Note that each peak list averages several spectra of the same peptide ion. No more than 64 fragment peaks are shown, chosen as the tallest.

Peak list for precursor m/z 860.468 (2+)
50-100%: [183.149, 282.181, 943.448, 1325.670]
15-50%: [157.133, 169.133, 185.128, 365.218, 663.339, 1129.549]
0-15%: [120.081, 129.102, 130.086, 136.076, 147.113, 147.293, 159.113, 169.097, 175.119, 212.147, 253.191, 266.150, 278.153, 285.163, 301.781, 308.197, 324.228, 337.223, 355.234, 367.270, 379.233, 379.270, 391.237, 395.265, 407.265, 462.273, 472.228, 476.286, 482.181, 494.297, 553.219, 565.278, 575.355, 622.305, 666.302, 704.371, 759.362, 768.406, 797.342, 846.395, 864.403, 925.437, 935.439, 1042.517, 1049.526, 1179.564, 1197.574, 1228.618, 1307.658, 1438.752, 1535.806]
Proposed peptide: ALPLPVSVPSHC(+57.02)ALMK, probability 0.99
Elemental formula: C77H130N20O20S2 | Explained intensity: 68% | Residues the ladder does not order: A1-L2
Marked peaks: 147.113 -> y1 | 278.153 -> y2 | 391.237 -> y3 | 462.273 -> y4 | 622.305 -> y5 | 759.362 -> y6 | 846.395 -> y7 | 943.448 -> y8 | 472.228 -> y8(2+) | 1042.517 -> y9 | 1129.549 -> y10 | 565.278 -> y10(2+) | 1228.618 -> y11 | 1325.670 -> y12 | 663.339 -> y12(2+) | 1438.752 -> y13 | 1535.806 -> y14 | 768.406 -> y14(2+) | 185.128 -> b2 | 282.181 -> b3 | 395.265 -> b4 | 129.102 -> y1-H2O | 130.086 -> y1-NH3 | 925.437 -> y8-H2O | 1307.658 -> y12-H2O | 157.133 -> a2 | 367.270 -> a4 | 308.197 -> int PLP | 324.228 -> int LPL | 407.265 -> int PLPV | 482.181 -> int PSHC(+57.02) | 494.297 -> int PLPVS | 553.219 -> int PSHC(+57.02)A | 666.302 -> int PSHC(+57.02)AL

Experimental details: The analysed material came from Escherichia coli. Fragmentation was carried out by HCD.